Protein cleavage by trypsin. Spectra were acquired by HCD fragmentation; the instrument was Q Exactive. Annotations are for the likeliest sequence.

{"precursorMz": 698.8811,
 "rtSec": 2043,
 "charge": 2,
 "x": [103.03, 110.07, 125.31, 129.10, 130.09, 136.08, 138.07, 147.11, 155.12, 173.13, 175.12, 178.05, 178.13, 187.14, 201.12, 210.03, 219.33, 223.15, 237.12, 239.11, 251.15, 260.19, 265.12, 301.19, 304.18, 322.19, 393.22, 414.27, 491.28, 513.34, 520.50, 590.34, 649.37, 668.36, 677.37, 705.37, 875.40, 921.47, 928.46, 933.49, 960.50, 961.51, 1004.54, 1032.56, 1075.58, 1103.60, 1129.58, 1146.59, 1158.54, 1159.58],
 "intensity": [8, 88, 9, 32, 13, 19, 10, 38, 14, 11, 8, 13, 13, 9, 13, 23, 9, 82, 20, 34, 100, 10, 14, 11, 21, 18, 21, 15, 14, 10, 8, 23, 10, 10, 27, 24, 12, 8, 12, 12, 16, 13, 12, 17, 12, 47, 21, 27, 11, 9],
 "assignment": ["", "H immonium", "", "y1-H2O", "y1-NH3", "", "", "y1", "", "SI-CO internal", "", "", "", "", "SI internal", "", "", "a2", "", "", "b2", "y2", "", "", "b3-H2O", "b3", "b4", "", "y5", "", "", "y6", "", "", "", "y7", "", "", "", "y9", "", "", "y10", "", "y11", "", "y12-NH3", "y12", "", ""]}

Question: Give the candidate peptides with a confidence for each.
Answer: HLAAAAR(cit)DVGSSIK
Probability correct: 90%
Other possibilities: -

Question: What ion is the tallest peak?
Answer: What appears at m/z 251.15 is b2, namely the first 2 residues (HL), charge 1+.